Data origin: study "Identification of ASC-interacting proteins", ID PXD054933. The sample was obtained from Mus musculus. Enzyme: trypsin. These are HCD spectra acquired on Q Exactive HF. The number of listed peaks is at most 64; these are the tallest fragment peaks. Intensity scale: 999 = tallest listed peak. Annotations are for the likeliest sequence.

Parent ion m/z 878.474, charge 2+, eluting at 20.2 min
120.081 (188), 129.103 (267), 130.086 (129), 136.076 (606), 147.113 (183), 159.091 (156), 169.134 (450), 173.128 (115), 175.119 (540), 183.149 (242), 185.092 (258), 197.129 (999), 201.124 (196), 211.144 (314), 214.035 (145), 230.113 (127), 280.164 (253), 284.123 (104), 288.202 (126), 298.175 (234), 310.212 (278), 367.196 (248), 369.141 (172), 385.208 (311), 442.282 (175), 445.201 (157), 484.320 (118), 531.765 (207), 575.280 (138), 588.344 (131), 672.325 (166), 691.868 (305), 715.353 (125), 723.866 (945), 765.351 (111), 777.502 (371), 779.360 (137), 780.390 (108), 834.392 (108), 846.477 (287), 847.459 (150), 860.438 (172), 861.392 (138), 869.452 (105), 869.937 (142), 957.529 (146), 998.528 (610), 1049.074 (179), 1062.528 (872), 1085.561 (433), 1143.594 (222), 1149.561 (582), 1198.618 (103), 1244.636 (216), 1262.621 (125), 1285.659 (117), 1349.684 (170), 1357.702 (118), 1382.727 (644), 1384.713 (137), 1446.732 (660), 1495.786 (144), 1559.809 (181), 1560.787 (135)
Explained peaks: a(2) = 169.134 | int SL-CO = 173.128 | y(1) = 175.119 | int PL-CO = 183.149 | int PS = 185.092 | b(2) = 197.129 | int SL = 201.124 | int PL = 211.144 | int AGT = 230.113 | int LPS-H2O = 280.164 | int LPS = 298.175 | b(3) = 310.212 | int PSLS = 385.208 | y(4)-H2O = 442.282 | y(10)(2+) = 531.765 | y(11)(2+) = 575.280 | y(6) = 588.344 | y(14)-CH4SO(2+) = 691.868 | y(14)-NH3(2+) = 715.353 | y(14)(2+) = 723.866 | prec-H2O(2+) = 869.452 | y(10)-CH4SO = 998.528 | y(10) = 1062.528 | y(11)-CH4SO = 1085.561 | y(11) = 1149.561 | y(12)-H2O = 1244.636 | y(12) = 1262.621 | y(13) = 1349.684 | y(14)-CH4SO = 1382.727 | y(14) = 1446.732 | y(15) = 1559.809
Leading candidate: VPLPSLSPTM(+15.99)Q(+0.98)AGTIAR (0.95)
Modified residues: oxidation on M10 and deamidation on Q11 | Elemental formula: C76H130N20O25S | Theoretical neutral mass: 1754.9237 Da | Share of listed intensity explained: 65% | Taxon: Mus musculus | Measured neutral mass: 1754.933 Da | Order not fixed by the main ion series: V1-P2, P8-Q11, A12-A16